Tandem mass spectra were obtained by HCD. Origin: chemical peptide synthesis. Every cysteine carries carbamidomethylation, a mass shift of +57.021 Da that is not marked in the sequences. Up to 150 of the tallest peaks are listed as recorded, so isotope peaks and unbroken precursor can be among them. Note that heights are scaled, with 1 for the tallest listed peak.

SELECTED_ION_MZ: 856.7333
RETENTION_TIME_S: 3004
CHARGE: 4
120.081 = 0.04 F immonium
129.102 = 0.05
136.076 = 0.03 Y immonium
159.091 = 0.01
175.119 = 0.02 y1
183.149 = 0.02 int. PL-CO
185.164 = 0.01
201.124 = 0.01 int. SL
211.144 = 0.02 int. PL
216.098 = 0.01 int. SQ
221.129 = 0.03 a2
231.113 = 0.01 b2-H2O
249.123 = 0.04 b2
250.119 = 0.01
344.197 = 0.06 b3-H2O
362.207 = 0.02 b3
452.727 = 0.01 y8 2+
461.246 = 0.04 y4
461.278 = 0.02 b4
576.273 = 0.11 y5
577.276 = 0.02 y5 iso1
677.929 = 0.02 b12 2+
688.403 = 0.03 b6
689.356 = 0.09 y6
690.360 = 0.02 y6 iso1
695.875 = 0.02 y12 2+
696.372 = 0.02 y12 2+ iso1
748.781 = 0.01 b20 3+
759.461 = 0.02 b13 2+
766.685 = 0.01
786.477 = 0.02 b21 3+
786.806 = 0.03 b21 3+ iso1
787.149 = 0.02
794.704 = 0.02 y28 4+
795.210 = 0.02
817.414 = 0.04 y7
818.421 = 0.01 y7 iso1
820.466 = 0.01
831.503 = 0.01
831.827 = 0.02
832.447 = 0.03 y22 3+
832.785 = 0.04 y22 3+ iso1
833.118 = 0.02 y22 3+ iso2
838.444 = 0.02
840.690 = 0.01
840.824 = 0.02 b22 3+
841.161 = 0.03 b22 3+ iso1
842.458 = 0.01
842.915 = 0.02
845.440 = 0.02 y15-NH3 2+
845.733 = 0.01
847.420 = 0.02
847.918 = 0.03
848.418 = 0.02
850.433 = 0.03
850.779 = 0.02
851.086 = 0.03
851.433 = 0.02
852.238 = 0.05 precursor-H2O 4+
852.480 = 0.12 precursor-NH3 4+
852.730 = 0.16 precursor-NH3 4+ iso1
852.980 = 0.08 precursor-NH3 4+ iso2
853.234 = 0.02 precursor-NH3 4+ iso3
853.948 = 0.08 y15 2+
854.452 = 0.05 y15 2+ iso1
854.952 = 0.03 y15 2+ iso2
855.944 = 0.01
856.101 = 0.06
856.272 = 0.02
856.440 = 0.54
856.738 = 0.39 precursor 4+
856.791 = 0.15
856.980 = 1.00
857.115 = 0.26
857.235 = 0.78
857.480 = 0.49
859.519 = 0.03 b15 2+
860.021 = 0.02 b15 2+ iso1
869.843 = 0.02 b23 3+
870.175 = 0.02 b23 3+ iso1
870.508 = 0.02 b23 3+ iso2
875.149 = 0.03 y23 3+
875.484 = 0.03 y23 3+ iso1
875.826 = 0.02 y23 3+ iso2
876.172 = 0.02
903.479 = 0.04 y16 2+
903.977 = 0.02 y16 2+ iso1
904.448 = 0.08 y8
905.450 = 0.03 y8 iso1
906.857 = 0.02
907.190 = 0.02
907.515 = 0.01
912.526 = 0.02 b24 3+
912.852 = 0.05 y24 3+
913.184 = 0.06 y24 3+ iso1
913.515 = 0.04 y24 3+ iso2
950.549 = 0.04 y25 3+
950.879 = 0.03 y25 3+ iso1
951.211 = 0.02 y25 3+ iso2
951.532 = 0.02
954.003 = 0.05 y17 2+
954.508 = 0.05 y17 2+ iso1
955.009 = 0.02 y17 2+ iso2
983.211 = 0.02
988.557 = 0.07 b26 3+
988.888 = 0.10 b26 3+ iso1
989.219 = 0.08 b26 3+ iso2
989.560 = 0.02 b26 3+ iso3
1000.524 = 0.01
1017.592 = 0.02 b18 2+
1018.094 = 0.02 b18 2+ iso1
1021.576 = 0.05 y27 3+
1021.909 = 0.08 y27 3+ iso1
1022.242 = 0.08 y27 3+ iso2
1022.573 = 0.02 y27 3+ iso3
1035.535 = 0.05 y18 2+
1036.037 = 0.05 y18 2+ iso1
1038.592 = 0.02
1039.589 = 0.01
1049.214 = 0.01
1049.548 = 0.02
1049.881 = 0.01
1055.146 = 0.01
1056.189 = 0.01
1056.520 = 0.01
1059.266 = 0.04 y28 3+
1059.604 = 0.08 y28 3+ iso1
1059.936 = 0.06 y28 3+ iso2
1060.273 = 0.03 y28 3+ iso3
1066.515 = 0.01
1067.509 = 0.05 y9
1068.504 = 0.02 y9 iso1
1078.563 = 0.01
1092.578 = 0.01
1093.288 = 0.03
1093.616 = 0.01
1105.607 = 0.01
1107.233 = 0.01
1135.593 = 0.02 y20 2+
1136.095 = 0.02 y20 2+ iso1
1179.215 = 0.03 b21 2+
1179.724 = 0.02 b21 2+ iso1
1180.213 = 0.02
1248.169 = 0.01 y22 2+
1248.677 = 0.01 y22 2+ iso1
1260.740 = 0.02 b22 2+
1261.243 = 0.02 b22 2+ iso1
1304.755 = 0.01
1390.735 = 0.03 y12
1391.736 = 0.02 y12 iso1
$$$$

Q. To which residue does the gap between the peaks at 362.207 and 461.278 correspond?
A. They sit 99.071 apart, and that matches valine (V) (residue mass 99.068).

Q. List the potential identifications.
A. FTIVNLLKPKSLYTVGMKPLLYSQLDANTR, probability 99%